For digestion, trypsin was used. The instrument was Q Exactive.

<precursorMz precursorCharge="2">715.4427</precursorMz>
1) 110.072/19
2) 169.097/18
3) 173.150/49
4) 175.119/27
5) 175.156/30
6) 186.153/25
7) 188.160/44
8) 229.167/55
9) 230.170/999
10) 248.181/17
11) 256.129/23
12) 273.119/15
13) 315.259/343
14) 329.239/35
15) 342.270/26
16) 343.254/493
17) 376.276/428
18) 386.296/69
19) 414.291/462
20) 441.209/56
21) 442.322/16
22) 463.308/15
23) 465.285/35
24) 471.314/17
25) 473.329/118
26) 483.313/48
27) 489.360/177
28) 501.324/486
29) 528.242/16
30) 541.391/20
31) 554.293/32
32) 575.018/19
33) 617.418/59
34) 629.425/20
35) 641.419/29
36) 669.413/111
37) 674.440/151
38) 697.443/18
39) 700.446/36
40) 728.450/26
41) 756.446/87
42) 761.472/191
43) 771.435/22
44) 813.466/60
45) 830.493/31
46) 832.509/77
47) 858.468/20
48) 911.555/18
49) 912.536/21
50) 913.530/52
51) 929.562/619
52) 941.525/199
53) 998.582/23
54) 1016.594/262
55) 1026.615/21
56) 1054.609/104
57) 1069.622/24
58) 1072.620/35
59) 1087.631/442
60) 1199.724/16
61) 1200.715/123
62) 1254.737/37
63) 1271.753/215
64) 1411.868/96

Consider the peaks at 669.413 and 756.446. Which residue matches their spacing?
Measured gap 87.033 versus residue mass 87.032: a match to serine (S).

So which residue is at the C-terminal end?
Lysine, symbol K.

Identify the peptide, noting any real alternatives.
1) (+229.16)-IASPASGQIK(+229.16) [almost certain, 99%]

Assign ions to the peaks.
230.170 is whole tag | 929.562 is y7 | 343.254 is b1 | 501.324 is b3 | 414.291 is b2 | 1087.631 is y9 | 376.276 is y1 | 315.259 is a1 | 1016.594 is y8 | 941.525 is b8 | 761.472 is y5 | 489.360 is y2 | 674.440 is y4 | 473.329 is a3 | 669.413 is b5 | 1054.609 is b9 | 756.446 is b6 | 832.509 is y6 | 386.296 is a2 | 813.466 is b7 | 617.418 is y3 | 441.209 is PASGQ internal | 913.530 is a8 | 483.313 is b3-H2O | 465.285 is y7 2+ | 554.293 is PASGQI internal | 641.419 is a5 | 728.450 is a6 | 1069.622 is y9-H2O | 256.129 is ASP internal | 998.582 is y8-H2O | 912.536 is y7-NH3 | 1026.615 is a9 | 169.097 is PA internal | 911.555 is y7-H2O | 273.119 is SGQ internal

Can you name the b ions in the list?
b1, b2, b3, b5, b6, b7, b8 and b9.

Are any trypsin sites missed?
None.